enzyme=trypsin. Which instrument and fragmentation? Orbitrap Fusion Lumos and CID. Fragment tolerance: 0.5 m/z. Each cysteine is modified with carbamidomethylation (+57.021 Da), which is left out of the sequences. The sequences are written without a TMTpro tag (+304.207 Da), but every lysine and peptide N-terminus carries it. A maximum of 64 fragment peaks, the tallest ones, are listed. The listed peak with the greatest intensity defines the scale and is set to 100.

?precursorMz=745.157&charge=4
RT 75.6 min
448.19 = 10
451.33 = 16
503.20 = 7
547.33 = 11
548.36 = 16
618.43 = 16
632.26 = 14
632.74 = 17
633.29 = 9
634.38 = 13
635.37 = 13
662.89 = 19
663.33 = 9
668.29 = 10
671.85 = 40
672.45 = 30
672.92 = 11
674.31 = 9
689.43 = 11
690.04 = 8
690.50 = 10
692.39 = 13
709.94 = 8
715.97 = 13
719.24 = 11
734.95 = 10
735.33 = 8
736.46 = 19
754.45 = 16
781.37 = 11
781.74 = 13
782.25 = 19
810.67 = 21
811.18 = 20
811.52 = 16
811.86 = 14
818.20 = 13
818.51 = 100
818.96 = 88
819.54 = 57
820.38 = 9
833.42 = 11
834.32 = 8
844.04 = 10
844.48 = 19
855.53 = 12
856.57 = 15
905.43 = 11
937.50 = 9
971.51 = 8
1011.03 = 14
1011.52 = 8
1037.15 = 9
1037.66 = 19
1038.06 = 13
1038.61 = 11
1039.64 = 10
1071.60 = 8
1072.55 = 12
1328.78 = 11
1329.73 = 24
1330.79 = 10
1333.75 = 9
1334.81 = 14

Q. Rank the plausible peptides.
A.
* KQIWTLEQPPDEAGSAAVCLR, probability 99%

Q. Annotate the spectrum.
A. y3 448.19 | y4 547.33 | y5 618.43 | y6 689.43 | y8 833.42 | y13^2 671.85 | b6^2 690.04 | b7^2 754.45 | b8^2 818.51 | b12^2 1037.66 | y8 isotope 834.32

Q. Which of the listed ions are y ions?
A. y3, y4, y5, y6, y8 and y13.

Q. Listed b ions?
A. b6, b7, b8 and b12.

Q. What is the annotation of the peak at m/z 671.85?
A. m/z: 671.85 | Ion: y13^2 | Description: the last 13 residues (PPDEAGSAAVCLR), charge 2+